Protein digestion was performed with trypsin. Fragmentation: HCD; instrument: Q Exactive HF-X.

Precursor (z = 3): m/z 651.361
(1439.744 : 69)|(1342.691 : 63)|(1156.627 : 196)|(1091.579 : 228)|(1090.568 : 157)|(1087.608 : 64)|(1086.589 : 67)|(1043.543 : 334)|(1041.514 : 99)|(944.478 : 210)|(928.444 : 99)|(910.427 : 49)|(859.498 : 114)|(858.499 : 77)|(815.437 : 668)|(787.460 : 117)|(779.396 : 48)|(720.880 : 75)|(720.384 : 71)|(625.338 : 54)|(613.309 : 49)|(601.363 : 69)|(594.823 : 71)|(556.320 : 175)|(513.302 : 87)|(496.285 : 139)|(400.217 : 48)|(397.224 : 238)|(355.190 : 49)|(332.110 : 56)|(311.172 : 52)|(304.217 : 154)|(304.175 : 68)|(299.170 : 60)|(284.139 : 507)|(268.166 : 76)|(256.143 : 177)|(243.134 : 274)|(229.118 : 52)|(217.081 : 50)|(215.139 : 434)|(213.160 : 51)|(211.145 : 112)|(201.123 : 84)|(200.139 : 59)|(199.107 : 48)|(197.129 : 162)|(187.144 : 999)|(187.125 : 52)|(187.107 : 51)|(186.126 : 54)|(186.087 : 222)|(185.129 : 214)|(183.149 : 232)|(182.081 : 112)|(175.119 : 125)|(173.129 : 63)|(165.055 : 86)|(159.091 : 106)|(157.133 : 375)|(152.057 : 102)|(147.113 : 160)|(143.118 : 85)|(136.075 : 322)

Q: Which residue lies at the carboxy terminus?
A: Arginine, symbol R.

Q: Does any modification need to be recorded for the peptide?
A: No reportable modification.

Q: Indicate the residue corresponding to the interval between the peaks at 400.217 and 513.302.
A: A residue mass of 113.084, that of leucine or isoleucine (L/I), matches the observed gap of 113.085.

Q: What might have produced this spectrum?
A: TLANLPWIVEPGQETKR
Probability correct: 0.99

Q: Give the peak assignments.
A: 187.14 a2, 815.44 y7, 215.14 b2, 1043.54 y9, 397.22 internal LPW, 944.48 y8, 1156.63 y10, 197.13 b2-H2O, 175.12 y1, 159.09 imm W, 513.30 b5, 268.17 b3-H2O, 720.88 y12 2+ iso1, 720.38 y12 2+, 299.17 internal LAN, 400.22 b4

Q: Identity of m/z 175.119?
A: For m/z 175.119, the assignment is y1: the last residue (R), charge 1+.

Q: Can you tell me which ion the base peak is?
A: Ion: a2. m/z: 187.144. Corresponds to the first 2 residues (TL), charge 1+, minus CO.

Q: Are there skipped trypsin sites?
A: 1; cleavage was missed after K16.

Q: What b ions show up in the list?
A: b2, b4 and b5.